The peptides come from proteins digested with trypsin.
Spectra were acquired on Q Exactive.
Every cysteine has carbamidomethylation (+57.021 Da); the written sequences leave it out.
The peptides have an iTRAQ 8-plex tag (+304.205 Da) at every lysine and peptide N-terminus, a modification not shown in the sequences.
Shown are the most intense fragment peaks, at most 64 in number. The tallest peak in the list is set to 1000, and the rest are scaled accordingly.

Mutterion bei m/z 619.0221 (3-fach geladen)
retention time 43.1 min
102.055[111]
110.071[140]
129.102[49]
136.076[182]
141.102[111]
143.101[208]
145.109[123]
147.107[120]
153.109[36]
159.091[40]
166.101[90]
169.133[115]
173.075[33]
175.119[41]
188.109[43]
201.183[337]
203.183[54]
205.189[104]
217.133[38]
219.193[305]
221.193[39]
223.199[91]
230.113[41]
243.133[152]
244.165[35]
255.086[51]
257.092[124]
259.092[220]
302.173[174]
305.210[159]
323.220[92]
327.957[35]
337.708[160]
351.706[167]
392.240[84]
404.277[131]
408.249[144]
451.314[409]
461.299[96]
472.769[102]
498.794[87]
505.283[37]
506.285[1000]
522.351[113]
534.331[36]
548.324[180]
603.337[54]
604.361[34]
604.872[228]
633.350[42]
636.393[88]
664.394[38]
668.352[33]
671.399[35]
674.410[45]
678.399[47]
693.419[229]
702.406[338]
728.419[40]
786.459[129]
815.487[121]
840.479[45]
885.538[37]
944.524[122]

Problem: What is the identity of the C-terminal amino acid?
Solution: K (lysine).

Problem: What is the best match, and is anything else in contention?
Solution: SNPVLEAFGNAK [near certain, 99%]

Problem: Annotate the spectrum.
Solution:
102.055,Imm-E
305.210,whole tag
392.240,b1
451.314,y1
506.285,b2
522.351,y2
603.337,b3
636.393,y3
674.410,a4
693.419,y4
702.406,b4
815.487,b5
840.479,y5
944.524,b6

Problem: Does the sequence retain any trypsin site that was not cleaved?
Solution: No, none.